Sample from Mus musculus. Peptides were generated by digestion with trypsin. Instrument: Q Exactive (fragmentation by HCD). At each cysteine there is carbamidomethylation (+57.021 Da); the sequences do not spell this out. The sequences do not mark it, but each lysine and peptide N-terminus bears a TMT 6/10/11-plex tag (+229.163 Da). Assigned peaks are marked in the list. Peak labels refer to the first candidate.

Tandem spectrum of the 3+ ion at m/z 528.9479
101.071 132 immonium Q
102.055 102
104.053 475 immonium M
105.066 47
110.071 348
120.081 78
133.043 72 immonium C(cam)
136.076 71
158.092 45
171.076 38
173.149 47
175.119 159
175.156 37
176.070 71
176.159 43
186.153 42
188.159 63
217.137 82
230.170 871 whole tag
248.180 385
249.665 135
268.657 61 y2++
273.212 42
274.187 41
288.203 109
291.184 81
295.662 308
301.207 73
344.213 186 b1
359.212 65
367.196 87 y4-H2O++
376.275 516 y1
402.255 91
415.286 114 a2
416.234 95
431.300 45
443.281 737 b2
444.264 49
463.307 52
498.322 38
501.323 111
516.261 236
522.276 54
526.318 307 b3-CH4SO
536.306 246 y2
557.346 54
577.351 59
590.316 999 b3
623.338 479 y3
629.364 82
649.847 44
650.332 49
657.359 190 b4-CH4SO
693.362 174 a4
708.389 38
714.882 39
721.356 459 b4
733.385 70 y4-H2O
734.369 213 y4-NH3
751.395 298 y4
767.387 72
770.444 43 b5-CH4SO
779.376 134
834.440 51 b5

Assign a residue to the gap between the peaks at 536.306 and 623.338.
The residue matching the gap of 87.032 is serine (S), residue mass 87.032.

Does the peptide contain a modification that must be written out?
Yes - oxidation on M3.

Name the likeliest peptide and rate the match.
NVM[Oxidation]MIQSCK
Estimated confidence: firm

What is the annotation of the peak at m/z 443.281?
m/z 443.281, ion b2, the first 2 residues (NV), charge 1+.

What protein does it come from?
CCN family member 1 (Ccn1, P18406), residues 344 to 352.

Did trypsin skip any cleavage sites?
Count: 0.